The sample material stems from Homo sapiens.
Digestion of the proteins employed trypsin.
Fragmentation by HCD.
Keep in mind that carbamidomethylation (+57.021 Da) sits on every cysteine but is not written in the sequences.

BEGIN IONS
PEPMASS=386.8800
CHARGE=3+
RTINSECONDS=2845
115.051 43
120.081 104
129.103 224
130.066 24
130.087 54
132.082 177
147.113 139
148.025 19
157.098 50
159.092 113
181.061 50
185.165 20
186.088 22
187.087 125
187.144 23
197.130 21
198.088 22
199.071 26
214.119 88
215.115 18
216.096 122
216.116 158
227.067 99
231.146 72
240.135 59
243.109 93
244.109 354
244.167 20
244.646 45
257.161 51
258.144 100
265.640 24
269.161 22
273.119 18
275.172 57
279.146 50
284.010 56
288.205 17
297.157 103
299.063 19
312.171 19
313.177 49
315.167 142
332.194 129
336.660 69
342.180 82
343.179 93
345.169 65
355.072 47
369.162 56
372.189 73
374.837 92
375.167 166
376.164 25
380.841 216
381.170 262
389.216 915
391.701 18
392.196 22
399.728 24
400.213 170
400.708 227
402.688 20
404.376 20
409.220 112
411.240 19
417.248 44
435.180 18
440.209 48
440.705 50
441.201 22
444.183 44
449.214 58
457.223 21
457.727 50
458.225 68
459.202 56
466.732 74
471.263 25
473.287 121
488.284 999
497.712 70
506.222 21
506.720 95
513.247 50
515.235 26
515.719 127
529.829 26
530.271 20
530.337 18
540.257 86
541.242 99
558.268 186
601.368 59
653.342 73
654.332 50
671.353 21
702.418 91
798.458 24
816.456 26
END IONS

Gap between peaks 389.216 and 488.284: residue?
The residue matching the gap of 99.068 is valine (V), residue mass 99.068.

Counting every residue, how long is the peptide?
11 residues in total.

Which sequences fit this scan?
GWVNTLVGGQK (firm, 99%)

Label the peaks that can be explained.
147.113: y1 +K, 275.172: y2 +Q, 332.194: y3 +G, 389.216: y4 +G, 488.284: y5 +V, 244.646: y5 2+, 601.368: y6 +L, 702.418: y7 +T, 816.456: y8 +N, 244.109: b2 +GW, 343.179: b3 +V, 457.223: b4 +N, 558.268: b5 +T, 671.353: b6 +L, 129.103: y1-H2O, 130.087: y1-NH3, 257.161: y2-H2O, 258.144: y2-NH3, 315.167: y3-NH3, 372.189: y4-NH3, 471.263: y5-NH3, 399.728: y8-H2O 2+, 540.257: b5-H2O, 541.242: b5-NH3, 653.342: b6-H2O, 654.332: b6-NH3, 216.116: a2, 530.271: a5, 115.051: internal GG, 157.098: internal VG, 186.088: internal GQ, 214.119: internal VN, 243.109: internal GGQ, 342.180: internal VGGQ, 159.092: imm. W

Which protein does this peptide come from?
Insulin-degrading enzyme (IDE, P14735), residues 354 to 364.

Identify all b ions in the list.
b2, b3, b4, b5 and b6.